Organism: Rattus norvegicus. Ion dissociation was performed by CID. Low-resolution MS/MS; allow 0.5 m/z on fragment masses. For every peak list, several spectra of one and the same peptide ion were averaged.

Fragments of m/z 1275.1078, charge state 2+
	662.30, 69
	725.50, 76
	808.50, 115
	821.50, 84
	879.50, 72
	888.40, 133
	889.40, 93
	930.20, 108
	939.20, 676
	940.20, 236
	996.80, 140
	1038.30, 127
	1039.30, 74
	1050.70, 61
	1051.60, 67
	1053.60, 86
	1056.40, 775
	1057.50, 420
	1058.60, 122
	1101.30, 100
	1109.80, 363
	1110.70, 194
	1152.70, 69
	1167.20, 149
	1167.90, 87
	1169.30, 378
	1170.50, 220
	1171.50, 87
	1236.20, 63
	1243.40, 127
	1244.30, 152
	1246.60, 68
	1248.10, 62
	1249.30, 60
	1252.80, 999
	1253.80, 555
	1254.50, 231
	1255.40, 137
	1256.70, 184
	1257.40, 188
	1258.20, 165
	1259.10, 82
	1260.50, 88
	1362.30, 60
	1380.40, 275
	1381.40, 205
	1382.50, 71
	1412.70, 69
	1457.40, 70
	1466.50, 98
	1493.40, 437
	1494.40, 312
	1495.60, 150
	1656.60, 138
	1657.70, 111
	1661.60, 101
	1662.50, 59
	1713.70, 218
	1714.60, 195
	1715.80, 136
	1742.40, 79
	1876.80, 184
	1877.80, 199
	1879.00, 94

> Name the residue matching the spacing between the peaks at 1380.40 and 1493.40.
A difference of 113.00 is observed; it matches leucine or isoleucine (L/I), residue mass 113.08.

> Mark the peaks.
{"y9": 1056.40, "y16++": 939.20, "b13": 1493.40, "y9 isotope": 1057.50, "y10": 1169.30, "y19++": 1109.80, "b13 isotope": 1494.40, "b12": 1380.40, "y10 isotope": 1170.50, "y15": 1713.70, "b12 isotope": 1381.40, "y16 isotope": 1877.80, "y15 isotope": 1714.60, "y16": 1876.80, "y20++": 1167.20, "y14": 1656.60, "y7": 888.40, "y9-H2O": 1038.30, "y14 isotope": 1657.70, "b15": 1661.60, "y7 isotope": 889.40, "y12": 1412.70, "b12-H2O": 1362.30, "b15 isotope": 1662.50}

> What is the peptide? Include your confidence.
1. SEDILDYGPFKDIPAYSQDTFK 99%

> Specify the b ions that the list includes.
b12, b13 and b15.

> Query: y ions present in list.
y7, y9, y10, y12, y14, y15, y16, y19 and y20.

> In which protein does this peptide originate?
Dolichyl-diphosphooligosaccharide--protein glycosyltransferase subunit 1 (Rpn1, P07153), residues 192 to 213.